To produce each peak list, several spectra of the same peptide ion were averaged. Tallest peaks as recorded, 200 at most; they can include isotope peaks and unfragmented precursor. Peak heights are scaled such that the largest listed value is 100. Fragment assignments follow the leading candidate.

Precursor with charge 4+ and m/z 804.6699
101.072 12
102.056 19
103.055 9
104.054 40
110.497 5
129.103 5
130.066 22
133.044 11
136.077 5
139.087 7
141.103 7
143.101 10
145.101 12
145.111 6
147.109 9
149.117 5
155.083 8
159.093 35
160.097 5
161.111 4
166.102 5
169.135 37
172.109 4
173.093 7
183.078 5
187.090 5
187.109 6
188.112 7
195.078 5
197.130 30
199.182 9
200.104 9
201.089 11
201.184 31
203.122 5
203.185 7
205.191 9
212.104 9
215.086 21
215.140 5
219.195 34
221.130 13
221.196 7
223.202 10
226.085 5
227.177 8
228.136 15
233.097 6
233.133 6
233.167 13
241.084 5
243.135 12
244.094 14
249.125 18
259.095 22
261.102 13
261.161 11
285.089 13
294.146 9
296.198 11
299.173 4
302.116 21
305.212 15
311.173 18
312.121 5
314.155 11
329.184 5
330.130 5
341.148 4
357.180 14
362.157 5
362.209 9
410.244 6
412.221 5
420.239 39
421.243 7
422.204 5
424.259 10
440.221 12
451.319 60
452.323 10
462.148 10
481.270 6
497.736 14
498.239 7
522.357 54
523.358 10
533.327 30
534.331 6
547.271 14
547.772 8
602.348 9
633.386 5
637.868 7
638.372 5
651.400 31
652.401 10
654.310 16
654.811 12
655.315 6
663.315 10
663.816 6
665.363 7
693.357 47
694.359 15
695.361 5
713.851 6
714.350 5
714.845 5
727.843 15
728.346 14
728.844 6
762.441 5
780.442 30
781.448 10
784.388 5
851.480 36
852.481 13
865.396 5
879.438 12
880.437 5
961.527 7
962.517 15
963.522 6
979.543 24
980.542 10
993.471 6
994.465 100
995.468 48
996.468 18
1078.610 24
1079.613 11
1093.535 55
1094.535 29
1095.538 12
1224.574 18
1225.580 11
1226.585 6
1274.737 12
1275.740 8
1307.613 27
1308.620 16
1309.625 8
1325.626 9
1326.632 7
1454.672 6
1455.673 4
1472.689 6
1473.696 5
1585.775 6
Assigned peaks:
ion	m/z
y1 +K[+304.2054]	451.32
y2 +A	522.36
y3 +E	651.40
y4 +E	780.44
y5 +A	851.48
y6 +Q	979.54
y7 +V	1078.61
y9 +PV	1274.74
y9^2+	637.87
b1 +[+304.2054]-D	420.24
b2 +L	533.33
b3 +C[+57.0215]	693.36
b4 +W	879.44
b5 +D	994.47
b6 +V	1093.54
b7 +M	1224.57
b8 +T	1325.63
b9 +F	1472.69
b10 +I	1585.78
y3-H2O	633.39
y4-H2O	762.44
y6-H2O	961.53
y6-NH3	962.52
y6-H2O^2+	481.27
b8-H2O	1307.61
b9-H2O	1454.67
a3	665.36
int(PV-CO)	169.14
int(QA-CO)	172.11
int(AE-CO)	173.09
int(AE-H2O)	183.08
int(PV)	197.13
int(II-CO)	199.18
int(QA)	200.10
int(AE)	201.09
int(NP)	212.10
int(MT-H2O)	215.09
int(IE-CO)	215.14
int(TF-CO)	221.13
int(EN-H2O)	226.09
int(II)	227.18
int(VQ)	228.14
int(MT)	233.10
int(FI-CO)	233.17
int(EE-H2O)	241.08
int(IE)	243.14
int(EN)	244.09
int(TF)	249.13
int(EE)	259.10
int(FI)	261.16
int(PVV)	296.20
int(VQA)	299.17
int(WD)	302.12
int(NPV)	311.17
int(AEE-H2O)	312.12
int(AEE)	330.13
int(ENP)	341.15
int(IEN)	357.18
int(TFI)	362.21
int(NPVV)	410.24
int(PVVQ)	424.26
int(ENPV)	440.22
int(C[+57.0215]WD)	462.15
Imm-Q	101.07
Imm-E	102.06
Imm-M	104.05
Imm-C(cam)	133.04
Imm-W	159.09
cleaved tag	305.21
Imm-W M+1	160.10
b1 M+1	421.24
y1 M+1	452.32
y2 M+1	523.36
b2 M+1	534.33
y9^2+ M+1	638.37
y3 M+1	652.40
b3 M+1	694.36
b3 M+2	695.36
y4 M+1	781.45
y5 M+1	852.48
b4 M+1	880.44
y6-NH3 M+1	963.52
y6 M+1	980.54
b5 M+1	995.47
b5 M+2	996.47
y7 M+1	1079.61
b6 M+1	1094.54
b6 M+2	1095.54
b7 M+1	1225.58
b7 M+2	1226.59
y9 M+1	1275.74
b8-H2O M+1	1308.62
b8-H2O M+2	1309.63
b8 M+1	1326.63
b9-H2O M+1	1455.67
b9 M+1	1473.70
Matches:
* [+304.2054]-DLC[+57.0215]WDVMTFIIENPVVQAEEAK[+304.2054], 99%
Molecular formula: C130[13C]14H227N33[15N]2O43S2 | Theoretical neutral mass: 3214.6504 Da | Intensity explained: 76% | From protein: GTPase ObgE/CgtA (obgE, P42641) | Taxon: Escherichia coli | Residues the ladder does not order: I11-N13, P14-V15

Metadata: The sample was sourced from Escherichia coli. The experiment used HCD for fragmentation.